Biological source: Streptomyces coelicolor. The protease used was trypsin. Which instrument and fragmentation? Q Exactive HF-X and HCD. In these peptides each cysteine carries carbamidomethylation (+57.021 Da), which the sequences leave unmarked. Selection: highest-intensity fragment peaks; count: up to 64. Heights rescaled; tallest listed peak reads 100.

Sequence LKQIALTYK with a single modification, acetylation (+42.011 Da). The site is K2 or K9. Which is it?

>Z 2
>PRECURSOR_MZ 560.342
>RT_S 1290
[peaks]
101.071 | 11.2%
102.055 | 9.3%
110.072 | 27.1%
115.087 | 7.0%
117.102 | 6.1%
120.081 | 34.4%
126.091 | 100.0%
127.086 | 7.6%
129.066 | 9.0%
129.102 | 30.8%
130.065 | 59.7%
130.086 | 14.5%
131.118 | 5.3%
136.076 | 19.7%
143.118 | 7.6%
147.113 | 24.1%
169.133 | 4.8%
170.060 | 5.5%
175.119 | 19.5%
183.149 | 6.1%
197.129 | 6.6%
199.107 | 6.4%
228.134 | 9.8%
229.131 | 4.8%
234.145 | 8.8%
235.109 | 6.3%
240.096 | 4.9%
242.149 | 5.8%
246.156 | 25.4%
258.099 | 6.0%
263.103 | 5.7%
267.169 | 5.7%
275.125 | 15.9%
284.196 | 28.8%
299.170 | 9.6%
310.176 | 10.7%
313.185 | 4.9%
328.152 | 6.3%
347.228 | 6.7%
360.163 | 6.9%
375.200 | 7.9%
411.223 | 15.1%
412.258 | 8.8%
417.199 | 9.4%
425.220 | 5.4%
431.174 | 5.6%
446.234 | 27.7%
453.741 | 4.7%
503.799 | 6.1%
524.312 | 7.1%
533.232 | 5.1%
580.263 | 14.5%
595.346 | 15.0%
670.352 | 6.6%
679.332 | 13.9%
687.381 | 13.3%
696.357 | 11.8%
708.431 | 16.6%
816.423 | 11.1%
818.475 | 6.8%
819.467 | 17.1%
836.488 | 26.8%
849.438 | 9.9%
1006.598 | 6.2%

Modification site K2, peptide LK[Acetyl]QIALTYK. Putting the modification on K2 matches y1 at 147.113, b2 at 284.196 and y7 at 836.488; putting it on K9 does not.

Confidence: 99%
Fragment assignments: {"immonium Q": 101.071, "immonium K(ac)-NH3": 126.091, "y1-H2O": 129.102, "y1-NH3": 130.086, "immonium Y": 136.076, "immonium K(ac)": 143.118, "y1": 147.113, "b2-NH3": 267.169, "b2": 284.196, "y2": 310.176, "internal QIA": 313.185, "y3": 411.223, "b3": 412.258, "y8²⁺": 503.799, "y4": 524.312, "y5": 595.346, "y6": 708.431, "y7-H2O": 818.475, "y7-NH3": 819.467, "y7": 836.488, "y8": 1006.598}